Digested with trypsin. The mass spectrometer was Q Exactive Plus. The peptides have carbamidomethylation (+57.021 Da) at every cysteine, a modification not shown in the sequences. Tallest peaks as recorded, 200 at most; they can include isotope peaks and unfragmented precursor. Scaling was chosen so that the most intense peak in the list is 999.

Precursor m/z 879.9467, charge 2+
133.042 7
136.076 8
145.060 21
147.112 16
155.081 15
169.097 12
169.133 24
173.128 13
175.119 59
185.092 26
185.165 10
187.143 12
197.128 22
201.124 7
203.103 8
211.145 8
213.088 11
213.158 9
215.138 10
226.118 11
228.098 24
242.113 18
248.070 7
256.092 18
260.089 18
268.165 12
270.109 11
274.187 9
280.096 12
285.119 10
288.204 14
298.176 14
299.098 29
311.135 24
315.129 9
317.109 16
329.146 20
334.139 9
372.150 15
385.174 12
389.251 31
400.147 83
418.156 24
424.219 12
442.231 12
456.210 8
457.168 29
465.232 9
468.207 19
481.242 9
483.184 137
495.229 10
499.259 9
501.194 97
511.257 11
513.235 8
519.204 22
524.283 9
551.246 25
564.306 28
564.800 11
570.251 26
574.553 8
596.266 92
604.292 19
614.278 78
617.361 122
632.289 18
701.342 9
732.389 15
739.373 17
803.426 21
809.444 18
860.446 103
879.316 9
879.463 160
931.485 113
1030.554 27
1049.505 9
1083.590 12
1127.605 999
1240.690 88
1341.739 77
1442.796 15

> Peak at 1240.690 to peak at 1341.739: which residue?
The difference is 101.049, which corresponds to threonine (T), residue mass 101.048.

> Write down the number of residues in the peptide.
Number of residues: 18.

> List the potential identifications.
N[+0.9840]GSGTTLPVAGADVETLR (prob. 0.98)

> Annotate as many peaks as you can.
{"1127.605": "y11", "617.361": "y5", "931.485": "y9", "860.446": "y8", "501.194": "b6-H2O", "1240.690": "y12", "400.147": "b5-H2O", "614.278": "b7-H2O", "1341.739": "y13", "175.119": "y1", "389.251": "y3", "299.098": "b4-H2O", "564.306": "y11^2", "1030.554": "y10", "185.092": "internal TT-H2O", "418.156": "b5", "169.133": "internal PV-CO", "197.128": "internal PV", "519.204": "b6", "803.426": "y7", "145.060": "a2", "604.292": "a7", "260.089": "b3", "632.289": "b7", "317.109": "b4", "1442.796": "y14", "732.389": "y6", "288.204": "y2", "187.143": "internal TL-CO", "268.165": "internal PVA", "215.138": "internal TL", "315.129": "internal AGAD", "211.145": "internal LP", "203.103": "internal TT"}